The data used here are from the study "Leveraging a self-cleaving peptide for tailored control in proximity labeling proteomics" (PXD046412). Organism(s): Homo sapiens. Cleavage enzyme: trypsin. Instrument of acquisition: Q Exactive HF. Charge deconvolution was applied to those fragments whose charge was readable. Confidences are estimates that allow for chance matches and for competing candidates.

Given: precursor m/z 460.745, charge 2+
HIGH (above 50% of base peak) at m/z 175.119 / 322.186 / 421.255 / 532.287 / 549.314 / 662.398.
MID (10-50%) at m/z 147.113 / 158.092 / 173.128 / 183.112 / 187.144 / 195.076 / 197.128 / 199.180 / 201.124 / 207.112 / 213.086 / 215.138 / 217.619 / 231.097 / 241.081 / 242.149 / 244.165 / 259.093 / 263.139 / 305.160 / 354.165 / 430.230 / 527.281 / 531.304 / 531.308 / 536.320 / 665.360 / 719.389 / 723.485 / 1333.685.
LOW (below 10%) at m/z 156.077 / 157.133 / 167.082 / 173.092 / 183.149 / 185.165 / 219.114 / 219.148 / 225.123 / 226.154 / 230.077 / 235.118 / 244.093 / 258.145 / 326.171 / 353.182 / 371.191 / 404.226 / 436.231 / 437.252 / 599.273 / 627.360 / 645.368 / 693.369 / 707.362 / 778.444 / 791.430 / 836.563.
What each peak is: 175.119: y1, 322.186: y2, 421.255: y3, 549.314: y4, 662.398: y5, 259.093: b2, 158.092: y1-NH3, 305.160: y2-NH3, 404.226: y3-NH3, 531.304: y4-H2O, 532.287: y4-NH3, 645.368: y5-NH3, 241.081: b2-H2O, 354.165: b3-H2O, 231.097: a2, 242.149: internal LQ, 353.182: internal ELQ-H2O, 371.191: internal ELQ
Assignment: EELQVFR
Match confidence: secure
Mods: none
Calculated mass: 919.4763 Da
Matched intensity: 57%
Protein match: pre-mRNA 3' end processing protein WDR33 (WDR33, Q9C0J8)